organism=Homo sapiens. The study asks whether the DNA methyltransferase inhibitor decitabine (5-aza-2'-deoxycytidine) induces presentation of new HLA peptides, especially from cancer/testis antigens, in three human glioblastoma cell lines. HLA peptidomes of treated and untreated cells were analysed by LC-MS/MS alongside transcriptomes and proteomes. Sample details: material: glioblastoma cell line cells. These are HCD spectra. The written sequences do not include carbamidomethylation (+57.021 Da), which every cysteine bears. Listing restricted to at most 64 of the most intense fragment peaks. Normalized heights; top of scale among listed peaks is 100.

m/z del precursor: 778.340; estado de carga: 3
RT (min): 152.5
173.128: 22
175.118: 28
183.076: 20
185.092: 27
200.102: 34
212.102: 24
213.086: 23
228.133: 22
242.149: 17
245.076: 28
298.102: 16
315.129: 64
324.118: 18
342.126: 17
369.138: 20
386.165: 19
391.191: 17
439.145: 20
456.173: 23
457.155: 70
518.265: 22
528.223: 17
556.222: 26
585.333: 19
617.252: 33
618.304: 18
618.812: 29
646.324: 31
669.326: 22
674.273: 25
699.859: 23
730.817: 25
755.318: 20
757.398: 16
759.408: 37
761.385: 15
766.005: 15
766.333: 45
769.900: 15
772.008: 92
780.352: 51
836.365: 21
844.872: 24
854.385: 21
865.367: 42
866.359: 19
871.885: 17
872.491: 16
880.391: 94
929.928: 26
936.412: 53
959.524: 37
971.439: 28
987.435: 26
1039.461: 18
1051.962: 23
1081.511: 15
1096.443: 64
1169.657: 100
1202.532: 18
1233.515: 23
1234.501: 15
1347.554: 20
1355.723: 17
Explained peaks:
- 175.118: y1 +R
- 391.191: y3 +SE
- 865.367: y7
- 936.412: y8 +A
- 1096.443: y9 +C
- 1233.515: y10 +H
- 617.252: y10++
- 1347.554: y11 +N
- 674.273: y11++
- 730.817: y12++ +L
- 780.352: y13++ +V
- 844.872: y14++ +E
- 880.391: y15++ +A
- 929.928: y16++ +V
- 987.435: y17++ +D
- 1051.962: y18++ +E
- 836.365: y14-NH3++
- 871.885: y15-NH3++
- 212.102: b2-H2O
- 213.086: b2-NH3
- 342.126: b3-NH3
- 456.173: b4-H2O
- 457.155: b4-NH3
- 556.222: b5-NH3
- 755.318: b7-H2O
- 854.385: b8-H2O
- 1081.511: b10-H2O
- 772.008: parent-H2O+++
- 228.133: internal LN
- 245.076: internal ED
Hits:
* QTEDVAEVLNHCASSNWSER selected as M+1 | probable
Molecular formula: C95H146N30O37S | Cleavages seen: 14 of 19 | Source protein: CLIP-associating protein 1 (CLASP1, Q7Z460) | Protein positions: 853-872 | Stretches of unproven order: Q1-T2, S14-W17, S18-E19
Likely co-fragmented peptide: AQDAPLSLLQTQGGR, 2+, precursor 777.91. Ions: b2 200.102, b3 315.129, b4 386.165, y5 518.265, y6 646.324, y7 759.408, y8 872.491, y9 959.524, y11 1169.657, y13 1355.723